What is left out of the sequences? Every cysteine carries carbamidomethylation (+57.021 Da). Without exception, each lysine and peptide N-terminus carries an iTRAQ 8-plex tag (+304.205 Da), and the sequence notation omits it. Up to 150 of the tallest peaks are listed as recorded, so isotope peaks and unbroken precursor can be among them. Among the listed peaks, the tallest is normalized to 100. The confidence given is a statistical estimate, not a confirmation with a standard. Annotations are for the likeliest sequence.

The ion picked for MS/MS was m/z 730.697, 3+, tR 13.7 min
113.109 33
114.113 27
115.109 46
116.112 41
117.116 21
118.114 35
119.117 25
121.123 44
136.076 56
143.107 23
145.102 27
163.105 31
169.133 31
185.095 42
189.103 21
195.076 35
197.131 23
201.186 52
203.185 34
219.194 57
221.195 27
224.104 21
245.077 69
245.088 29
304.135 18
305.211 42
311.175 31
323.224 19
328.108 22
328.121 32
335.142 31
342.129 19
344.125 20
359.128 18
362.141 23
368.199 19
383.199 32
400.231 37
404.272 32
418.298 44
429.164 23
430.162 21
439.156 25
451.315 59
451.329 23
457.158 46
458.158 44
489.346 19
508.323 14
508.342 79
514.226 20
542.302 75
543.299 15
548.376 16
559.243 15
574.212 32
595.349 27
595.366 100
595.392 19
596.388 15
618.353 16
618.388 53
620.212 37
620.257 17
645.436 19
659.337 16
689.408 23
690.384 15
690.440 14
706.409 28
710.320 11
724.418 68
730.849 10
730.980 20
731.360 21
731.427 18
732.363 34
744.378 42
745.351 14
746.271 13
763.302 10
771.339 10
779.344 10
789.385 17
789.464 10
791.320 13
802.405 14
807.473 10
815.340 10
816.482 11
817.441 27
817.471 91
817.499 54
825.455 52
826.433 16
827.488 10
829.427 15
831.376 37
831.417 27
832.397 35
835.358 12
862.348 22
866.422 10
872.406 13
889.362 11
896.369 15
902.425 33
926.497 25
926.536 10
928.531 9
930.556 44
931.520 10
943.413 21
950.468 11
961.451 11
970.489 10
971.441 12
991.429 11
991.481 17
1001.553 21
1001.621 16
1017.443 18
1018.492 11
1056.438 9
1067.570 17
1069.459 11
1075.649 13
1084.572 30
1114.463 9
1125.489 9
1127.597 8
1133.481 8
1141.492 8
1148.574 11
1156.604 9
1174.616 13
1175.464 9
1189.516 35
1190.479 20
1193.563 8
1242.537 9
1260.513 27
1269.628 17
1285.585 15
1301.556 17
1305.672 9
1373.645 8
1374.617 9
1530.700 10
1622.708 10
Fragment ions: 400.23: y(3) +PQR; 542.30: y(5) +AA; 744.38: y(7) +SD; 902.43: y(9) +AS; 1017.44: y(10) +N[+0.9840]; 1189.52: y(12) +GD; 1373.65: y(14) +IA; 418.30: b(1) +I; 618.39: b(3) +AE; 689.41: b(4) +A; 817.47: b(5) +Q; 930.56: b(6) +I; 383.20: y(3)-NH3; 1114.46: y(11)-H2O; 1242.54: y(13)-H2O; 1156.60: b(9)-NH3; 305.21: cleaved tag; 113.11: reporter; 114.11: reporter; 115.11: reporter; 116.11: reporter; 117.12: reporter; 118.11: reporter; 119.12: reporter
Candidate: IAEAQIAGDN[+0.9840]ASSDAAPQR
Posterior probability: 90%
Mods: deamidation on N10; Monoisotopic mass: 2189.0867 Da; Matched intensity: 23%; Residues the ladder does not order: A2-E3, G8-D9, A11-S12, S13-D14, P17-R19

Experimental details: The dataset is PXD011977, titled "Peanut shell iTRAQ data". In terms of species, the sample is from Arachis hypogaea. Conditions of this sample: run type: fraction series; material: shell; extract: high-pH reversed-phase peptide fraction; itraq channels: mixed treatment conditions. The digest was prepared with trypsin. These spectra were measured on TripleTOF 5600.